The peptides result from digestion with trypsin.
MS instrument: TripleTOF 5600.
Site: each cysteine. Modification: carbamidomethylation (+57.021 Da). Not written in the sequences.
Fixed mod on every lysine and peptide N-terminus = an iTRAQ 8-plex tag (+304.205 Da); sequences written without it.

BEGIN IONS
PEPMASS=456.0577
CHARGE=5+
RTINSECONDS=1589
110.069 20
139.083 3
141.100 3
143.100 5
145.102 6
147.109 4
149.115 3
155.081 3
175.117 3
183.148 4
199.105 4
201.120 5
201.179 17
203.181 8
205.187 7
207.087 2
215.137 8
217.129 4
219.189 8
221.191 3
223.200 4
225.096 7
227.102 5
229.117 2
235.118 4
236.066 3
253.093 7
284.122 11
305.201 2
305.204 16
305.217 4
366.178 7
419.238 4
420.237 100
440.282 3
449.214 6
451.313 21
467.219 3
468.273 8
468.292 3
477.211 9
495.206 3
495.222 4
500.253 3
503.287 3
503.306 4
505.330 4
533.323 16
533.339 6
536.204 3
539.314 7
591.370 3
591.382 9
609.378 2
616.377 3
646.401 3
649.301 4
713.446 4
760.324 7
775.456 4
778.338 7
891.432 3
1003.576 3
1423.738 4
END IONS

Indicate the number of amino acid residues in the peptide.
Peptide length = 15 residues.

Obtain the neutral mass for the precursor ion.
2275.252 Da = 5 × (m/z − 1.00728).

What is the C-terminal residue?
K, that is, lysine.

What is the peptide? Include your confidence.
1. DILEIDHPEGPFGTK | 99%

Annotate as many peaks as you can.
451.31 y1 +K
609.38 y3 +GT
305.20 y3(2+)
420.24 b1 +D
533.32 b2 +I
646.40 b3 +L
775.46 b4 +E
1003.58 b6 +ID
1423.74 b10
591.38 y3-H2O
505.33 a2
155.08 internal-GP
225.10 internal-DH-CO
227.10 internal-PE
229.12 internal-ID
235.12 internal-HP
253.09 internal-DH
284.12 internal-PEG
366.18 internal-IDH
495.22 internal-EIDH
110.07 immonium H

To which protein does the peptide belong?
Cytochrome c oxidase subunit 5b-2 (Ahy_A09g046626, A0A445BQC1), residues 88 to 102 (other genes whose proteins hold it: 1).

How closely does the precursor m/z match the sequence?
The calculated m/z is 456.0535, so the error is +9.3 ppm.

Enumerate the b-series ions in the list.
b1, b2, b3, b4, b6 and b10.

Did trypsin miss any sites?
The peptide contains none.